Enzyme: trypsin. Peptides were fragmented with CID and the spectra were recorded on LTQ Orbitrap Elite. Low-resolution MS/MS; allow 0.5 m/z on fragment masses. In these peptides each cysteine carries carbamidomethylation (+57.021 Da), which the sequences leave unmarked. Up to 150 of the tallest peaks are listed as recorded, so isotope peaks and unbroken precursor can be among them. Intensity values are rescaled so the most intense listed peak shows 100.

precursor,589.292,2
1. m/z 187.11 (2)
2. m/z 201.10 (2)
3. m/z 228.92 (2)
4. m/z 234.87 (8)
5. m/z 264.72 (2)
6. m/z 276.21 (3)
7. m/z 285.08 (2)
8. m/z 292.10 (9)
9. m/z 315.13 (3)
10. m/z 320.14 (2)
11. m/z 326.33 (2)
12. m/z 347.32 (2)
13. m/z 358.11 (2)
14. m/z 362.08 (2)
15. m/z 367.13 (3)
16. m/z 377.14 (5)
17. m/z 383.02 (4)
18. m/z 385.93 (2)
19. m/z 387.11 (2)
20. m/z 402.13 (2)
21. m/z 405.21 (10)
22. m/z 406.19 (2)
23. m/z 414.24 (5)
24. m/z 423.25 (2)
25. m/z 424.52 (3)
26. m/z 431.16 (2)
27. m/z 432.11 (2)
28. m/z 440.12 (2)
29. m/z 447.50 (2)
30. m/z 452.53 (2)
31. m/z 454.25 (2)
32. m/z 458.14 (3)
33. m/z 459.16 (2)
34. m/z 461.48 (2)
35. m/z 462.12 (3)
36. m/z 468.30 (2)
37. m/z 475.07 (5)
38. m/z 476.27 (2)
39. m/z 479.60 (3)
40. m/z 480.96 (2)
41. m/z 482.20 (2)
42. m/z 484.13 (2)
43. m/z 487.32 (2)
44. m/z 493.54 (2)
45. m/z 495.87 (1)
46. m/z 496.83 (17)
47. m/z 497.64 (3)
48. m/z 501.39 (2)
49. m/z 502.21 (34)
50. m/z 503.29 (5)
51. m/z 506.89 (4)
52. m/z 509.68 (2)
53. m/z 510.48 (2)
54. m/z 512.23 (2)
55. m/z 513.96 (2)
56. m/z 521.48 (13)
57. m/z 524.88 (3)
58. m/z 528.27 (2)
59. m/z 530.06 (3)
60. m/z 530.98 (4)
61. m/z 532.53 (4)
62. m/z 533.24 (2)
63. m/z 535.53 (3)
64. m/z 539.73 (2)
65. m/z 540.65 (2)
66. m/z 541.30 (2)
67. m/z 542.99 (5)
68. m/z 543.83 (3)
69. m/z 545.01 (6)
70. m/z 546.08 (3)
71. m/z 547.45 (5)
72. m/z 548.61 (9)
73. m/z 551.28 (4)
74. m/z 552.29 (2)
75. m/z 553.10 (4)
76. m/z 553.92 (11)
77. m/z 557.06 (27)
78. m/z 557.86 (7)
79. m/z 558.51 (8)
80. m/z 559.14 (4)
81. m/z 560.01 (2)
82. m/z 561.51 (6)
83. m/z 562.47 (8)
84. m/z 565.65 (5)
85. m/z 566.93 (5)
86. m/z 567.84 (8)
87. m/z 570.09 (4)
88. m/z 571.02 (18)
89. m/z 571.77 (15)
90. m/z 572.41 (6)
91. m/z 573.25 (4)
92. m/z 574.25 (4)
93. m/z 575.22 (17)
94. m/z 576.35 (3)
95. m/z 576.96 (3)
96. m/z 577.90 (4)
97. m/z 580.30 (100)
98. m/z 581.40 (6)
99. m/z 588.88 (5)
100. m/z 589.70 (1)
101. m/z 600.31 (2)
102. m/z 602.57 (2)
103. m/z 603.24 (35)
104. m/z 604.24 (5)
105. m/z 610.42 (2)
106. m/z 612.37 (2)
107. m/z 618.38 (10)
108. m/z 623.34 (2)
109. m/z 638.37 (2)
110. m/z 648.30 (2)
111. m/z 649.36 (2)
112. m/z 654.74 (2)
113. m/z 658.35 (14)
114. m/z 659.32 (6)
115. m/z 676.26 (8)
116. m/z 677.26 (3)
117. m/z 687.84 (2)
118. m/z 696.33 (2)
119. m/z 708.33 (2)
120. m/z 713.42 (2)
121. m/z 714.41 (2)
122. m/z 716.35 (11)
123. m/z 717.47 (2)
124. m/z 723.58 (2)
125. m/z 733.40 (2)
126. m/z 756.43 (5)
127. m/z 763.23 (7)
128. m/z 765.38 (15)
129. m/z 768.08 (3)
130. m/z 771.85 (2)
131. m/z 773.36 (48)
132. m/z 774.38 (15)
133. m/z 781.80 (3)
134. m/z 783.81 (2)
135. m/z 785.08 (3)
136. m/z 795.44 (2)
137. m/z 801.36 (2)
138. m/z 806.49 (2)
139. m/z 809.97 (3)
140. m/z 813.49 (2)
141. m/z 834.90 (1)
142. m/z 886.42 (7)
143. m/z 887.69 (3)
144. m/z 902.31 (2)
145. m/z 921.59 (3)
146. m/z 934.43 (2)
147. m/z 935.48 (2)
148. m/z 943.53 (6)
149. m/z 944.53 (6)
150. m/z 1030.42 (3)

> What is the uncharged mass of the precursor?
Taking the proton mass 1.00728 off the m/z and then multiplying by 2 gives 1176.569 Da.

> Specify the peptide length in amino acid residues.
Its length is 11 residues.

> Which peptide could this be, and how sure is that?
M[Oxidation]SGLGLTPEEK 0.99

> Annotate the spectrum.
mz,ion
276.21,y2
502.21,y4
603.24,y5
716.35,y6
773.36,y7
886.42,y8
943.53,y9
292.10,b3
462.12,b5
575.22,b6
676.26,b7
902.31,b9
658.35,b7-H2O
377.14,a4
405.21,y3 or b4
580.30,p-H2O++
503.29,y4 M+1
576.35,b6 M+1
604.24,y5 M+1
659.32,b7-H2O M+1
677.26,b7 M+1
717.47,y6 M+1
774.38,y7 M+1